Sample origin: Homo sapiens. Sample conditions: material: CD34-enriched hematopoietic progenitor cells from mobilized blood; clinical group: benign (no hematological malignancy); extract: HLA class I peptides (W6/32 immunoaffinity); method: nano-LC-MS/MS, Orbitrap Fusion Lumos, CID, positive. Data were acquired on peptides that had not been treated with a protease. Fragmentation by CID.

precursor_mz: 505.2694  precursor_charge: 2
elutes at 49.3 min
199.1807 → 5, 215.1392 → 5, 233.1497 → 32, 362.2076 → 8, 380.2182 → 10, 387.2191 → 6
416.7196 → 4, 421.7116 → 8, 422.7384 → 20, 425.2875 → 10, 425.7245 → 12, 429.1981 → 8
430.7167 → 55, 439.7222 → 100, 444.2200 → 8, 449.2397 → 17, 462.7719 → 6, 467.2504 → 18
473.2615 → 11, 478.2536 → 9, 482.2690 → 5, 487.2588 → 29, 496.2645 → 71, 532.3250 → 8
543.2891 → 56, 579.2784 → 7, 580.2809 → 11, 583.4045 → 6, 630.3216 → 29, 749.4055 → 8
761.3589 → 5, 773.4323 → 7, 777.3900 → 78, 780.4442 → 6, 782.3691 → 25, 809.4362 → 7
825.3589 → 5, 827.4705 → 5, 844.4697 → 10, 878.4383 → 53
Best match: GRTEVSFTL (confidence 99%)
Modifications: none
Calculated monoisotopic mass: 1008.5240 Da
Mass error: +0.2 ppm
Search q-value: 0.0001
Organism: Homo sapiens
Residues whose order the peaks leave open: G1-E4
What each peak is: b8^2 at 439.72, b7 at 777.39, prec-H2O^2 at 496.26, b5 at 543.29, b8-H2O^2 at 430.72, b8 at 878.44, y2 at 233.15, b6 at 630.32, y4 at 467.25, y4-H2O at 449.24, y3 at 380.22, y3-H2O at 362.21, b4 at 444.22, y2-H2O at 215.14